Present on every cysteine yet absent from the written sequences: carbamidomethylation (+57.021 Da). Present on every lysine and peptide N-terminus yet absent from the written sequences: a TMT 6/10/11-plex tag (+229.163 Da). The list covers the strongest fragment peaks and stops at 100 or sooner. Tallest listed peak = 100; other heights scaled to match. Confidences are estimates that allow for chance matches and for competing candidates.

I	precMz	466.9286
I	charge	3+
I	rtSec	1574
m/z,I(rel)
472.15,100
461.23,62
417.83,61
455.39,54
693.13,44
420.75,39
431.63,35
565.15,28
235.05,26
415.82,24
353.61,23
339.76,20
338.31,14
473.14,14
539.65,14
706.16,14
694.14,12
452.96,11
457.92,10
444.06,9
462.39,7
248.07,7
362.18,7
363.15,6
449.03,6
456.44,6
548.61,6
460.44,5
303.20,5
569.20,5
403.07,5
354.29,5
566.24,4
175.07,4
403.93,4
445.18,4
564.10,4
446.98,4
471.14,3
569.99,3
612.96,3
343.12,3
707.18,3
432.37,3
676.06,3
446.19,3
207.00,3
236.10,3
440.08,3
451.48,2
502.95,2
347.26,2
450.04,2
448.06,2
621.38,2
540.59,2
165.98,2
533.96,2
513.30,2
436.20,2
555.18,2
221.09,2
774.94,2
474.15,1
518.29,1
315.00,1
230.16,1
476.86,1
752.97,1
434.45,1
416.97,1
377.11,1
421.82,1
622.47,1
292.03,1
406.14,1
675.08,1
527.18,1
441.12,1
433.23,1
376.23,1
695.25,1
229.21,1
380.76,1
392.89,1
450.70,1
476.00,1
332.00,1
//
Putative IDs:
  LEPHQVYGAR	0.90
Formula: C60[13C]4H100N17[15N]O17; Calculated monoisotopic mass: 1397.7618 Da; Share of listed intensity explained: 46%; Bonds covered: 7 of 9; Neutral mass: 1397.764 Da; Order not fixed by the main ion series: V6-Y7, G8-A9
Interpreted peaks: {"y1": 175.07, "b1": 343.12, "b4++": 353.61, "y7++": 415.82, "b5++": 417.83, "a2": 444.06, "b2": 472.15, "b2 M+1": 473.14, "b7-H2O++": 539.65, "b7++": 548.61, "y5": 565.15, "y5 M+1": 566.24, "b3": 569.20, "y6": 693.13, "y6 M+1": 694.14, "b4": 706.16, "b4 M+1": 707.18}

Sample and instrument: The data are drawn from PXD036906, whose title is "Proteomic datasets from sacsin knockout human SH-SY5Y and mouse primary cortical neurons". The biological source of the sample is Mus musculus. Enzymatic digestion was performed using trypsin. Peptide fragmentation: CID. Fragment m/z values are accurate only to about 0.5.